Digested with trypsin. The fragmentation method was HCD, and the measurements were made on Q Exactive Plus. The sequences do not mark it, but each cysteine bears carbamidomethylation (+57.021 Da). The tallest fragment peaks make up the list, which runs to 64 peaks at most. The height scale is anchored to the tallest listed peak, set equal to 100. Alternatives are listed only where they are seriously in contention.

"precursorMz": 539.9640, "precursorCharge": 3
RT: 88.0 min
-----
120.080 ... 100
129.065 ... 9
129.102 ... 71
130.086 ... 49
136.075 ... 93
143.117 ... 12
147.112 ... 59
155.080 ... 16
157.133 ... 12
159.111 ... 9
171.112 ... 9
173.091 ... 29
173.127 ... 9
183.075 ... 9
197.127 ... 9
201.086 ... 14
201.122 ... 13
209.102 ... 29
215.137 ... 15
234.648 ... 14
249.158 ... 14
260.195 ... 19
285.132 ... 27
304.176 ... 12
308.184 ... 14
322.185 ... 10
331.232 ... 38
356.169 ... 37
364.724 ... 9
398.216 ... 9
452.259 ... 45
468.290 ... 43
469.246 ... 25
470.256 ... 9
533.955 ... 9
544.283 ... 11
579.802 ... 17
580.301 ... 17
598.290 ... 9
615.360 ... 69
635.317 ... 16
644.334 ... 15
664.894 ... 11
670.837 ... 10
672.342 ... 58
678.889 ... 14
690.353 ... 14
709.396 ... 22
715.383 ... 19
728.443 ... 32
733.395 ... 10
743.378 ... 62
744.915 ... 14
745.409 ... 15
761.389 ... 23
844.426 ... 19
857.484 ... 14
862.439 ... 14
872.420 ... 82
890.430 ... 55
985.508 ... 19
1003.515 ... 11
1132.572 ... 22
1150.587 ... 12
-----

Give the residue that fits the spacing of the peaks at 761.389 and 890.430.
The observed gap, 129.041, agrees with the residue mass of glutamate (E), 129.043.

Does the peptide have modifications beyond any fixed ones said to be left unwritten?
No reportable modification.

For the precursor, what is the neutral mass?
1616.870 Da; that is (m/z − 1.00728) times 3.

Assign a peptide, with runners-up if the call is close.
EALRYGAEIFHALK (confidence 99%)

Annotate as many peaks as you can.
| m/z | ion |
|---|---|
| 120.080 | immonium F |
| 136.075 | immonium Y |
| 872.420 | b8-H2O |
| 129.102 | y1-H2O |
| 615.360 | y5 |
| 743.378 | b7-H2O |
| 147.112 | y1 |
| 672.342 | b6-H2O |
| 890.430 | b8 |
| 130.086 | y1-NH3 |
| 452.259 | b4-H2O |
| 468.290 | y4 |
| 331.232 | y3 |
| 356.169 | int FHA |
| 728.443 | y6 |
| 173.091 | a2 |
| 209.102 | int HA |
| 285.132 | int FH |
| 761.389 | b7 |
| 709.396 | y12^2 |
| 1132.572 | b10-H2O |
| 260.195 | y2 |
| 985.508 | b9-H2O |
| 635.317 | b11-H2O^2 |
| 857.484 | y7 |
| 862.439 | a8 |
| 234.648 | y4^2 |
| 690.353 | b6 |
| 308.184 | y5^2 |
| 744.915 | y13^2 |
| 201.086 | b2 |
| 1150.587 | b10 |
| 1003.515 | b9 |
| 733.395 | a7 |
| 670.837 | b12-H2O^2 |
| 322.185 | int HAL |
| 398.216 | int IFH |
| 533.955 | precursor-H2O^3 |
| 183.075 | b2-H2O |
| 364.724 | y6^2 |
| 129.065 | int GA |

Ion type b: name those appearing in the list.
b2, b6, b7, b8, b9 and b10.

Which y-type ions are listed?
y1, y2, y3, y4, y5, y6, y7, y12 and y13.

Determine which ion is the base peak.
m/z 120.080 is due to immonium F, that is, the immonium ion of phenylalanine.

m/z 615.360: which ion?
The m/z 615.360 peak is y5, meaning the last 5 residues (FHALK), charge 1+.